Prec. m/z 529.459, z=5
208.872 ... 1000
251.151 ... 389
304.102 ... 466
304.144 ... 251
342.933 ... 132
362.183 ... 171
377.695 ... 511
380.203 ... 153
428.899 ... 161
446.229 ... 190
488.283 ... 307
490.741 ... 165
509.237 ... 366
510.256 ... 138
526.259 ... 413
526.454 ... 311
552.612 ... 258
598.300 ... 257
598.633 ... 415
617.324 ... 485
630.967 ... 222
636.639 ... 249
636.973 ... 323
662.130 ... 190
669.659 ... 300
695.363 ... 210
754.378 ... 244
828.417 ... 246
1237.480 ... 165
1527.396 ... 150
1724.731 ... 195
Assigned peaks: y(4)+ at 488.283 | y(5)+ +E at 617.324 | y(6)+ +H at 754.378 | y(6)++ at 377.695 | y(7)++ +H at 446.229 | y(8)++ +Q at 510.256 | y(11)++ +KEI at 695.363 | y(13)++ +HE at 828.417 | y(13)+++ at 552.612 | y(14)+++ +H at 598.300 | y(15)+++ +D at 636.639 | y(16)+++ +V at 669.659 | b(2)+ +HL at 251.151 | b(4)+ +EE at 509.237 | b(3)-H2O+ at 362.183 | y(14)+++ 13C at 598.633 | y(15)+++ 13C at 636.973
Top hit: HLEEQVDHHEKEIQHHEEAIR (99%)
Formula: C112H171N37O38
Matched intensity: 56%
Backbone bonds with an ion: 12 of 20
Precursor neutral mass: 2642.259 Da
Order not shown by the fragments: H1-L2, H9-E10, K11-I13, E18-R21

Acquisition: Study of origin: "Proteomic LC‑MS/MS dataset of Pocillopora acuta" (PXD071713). Sample: Pocillopora acuta. Sample conditions: material: whole larvae (pool of 10); time: planula larva. Protease: trypsin. Mass spectrometer Q Exactive HF, fragmentation HCD.